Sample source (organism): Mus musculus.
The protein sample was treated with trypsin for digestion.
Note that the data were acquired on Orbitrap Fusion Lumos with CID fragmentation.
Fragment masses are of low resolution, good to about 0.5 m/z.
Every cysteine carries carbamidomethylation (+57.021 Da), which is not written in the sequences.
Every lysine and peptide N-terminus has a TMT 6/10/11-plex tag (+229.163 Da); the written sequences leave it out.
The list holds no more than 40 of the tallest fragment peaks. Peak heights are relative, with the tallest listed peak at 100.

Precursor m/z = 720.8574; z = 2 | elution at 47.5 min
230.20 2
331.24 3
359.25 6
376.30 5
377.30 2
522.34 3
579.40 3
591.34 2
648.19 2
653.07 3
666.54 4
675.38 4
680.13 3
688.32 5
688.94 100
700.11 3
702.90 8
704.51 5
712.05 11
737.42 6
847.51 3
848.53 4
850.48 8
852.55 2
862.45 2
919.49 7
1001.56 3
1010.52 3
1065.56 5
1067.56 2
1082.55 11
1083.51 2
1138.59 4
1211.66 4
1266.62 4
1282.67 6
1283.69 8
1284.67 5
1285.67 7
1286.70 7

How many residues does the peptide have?
11 residues.

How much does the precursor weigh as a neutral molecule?
1439.700 Da, calculated as (m/z − 1.00728) × 2.

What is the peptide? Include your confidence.
#1 EYGSAICGAQR (confidence 0.99)

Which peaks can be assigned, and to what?
591.34 = y5, 704.51 = y6, 862.45 = y8, 919.49 = y9, 1082.55 = y10, 359.25 = b1, 522.34 = b2, 579.40 = b3, 737.42 = b5, 850.48 = b6, 1010.52 = b7, 1067.56 = b8, 1138.59 = b9, 1266.62 = b10, 1065.56 = y10-NH3, 331.24 = a1, 712.05 = precursor-H2O++, 1083.51 = y10 13C

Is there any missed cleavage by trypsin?
Count: 0.

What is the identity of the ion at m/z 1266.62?
The peak at m/z 1266.62 is the ion b10, which here means the first 10 residues (EYGSAICGAQ), charge 1+.